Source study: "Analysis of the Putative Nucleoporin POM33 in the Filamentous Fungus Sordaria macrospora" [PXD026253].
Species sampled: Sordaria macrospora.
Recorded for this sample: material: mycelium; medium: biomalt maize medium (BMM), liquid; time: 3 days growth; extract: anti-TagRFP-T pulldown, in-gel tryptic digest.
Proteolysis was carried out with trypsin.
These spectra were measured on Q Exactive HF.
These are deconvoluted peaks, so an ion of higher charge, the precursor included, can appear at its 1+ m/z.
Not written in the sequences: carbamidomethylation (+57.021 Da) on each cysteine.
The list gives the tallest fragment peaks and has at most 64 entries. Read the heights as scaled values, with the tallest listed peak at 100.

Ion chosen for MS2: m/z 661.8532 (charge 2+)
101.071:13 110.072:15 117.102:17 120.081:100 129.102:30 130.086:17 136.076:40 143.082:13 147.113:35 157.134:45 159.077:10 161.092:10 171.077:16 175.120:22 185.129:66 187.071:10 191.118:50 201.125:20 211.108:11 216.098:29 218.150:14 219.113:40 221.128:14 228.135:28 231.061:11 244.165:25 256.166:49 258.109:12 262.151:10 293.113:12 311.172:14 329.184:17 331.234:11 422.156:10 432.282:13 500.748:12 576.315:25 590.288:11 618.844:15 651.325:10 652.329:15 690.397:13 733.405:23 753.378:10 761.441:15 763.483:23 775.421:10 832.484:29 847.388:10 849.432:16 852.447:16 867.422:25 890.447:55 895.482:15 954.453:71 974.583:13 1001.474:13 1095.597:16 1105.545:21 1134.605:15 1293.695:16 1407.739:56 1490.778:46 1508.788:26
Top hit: IAAISGATEFNTK (confidence 90%)
Modifications: none
Molecular formula: C58H95N15O20
Theoretical neutral mass: 1321.6878 Da
Precursor error: +3.1 ppm
Bond coverage: 5 of 12
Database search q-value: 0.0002
From protein: PXA domain-containing protein (SMACR_02753, A0A8S8ZFT6)
Location: 626-638
Protein's organism: Sordaria macrospora
Ions assigned: 120.081: F immonium, 129.102: y_1-H2O, 130.086: y_1-NH3, 147.113: y_1, 157.134: a_2, 185.129: b_2, 216.098: int. SGA, 256.166: b_3, 329.184: int. AISG, 867.422: y_8, 954.453: y_9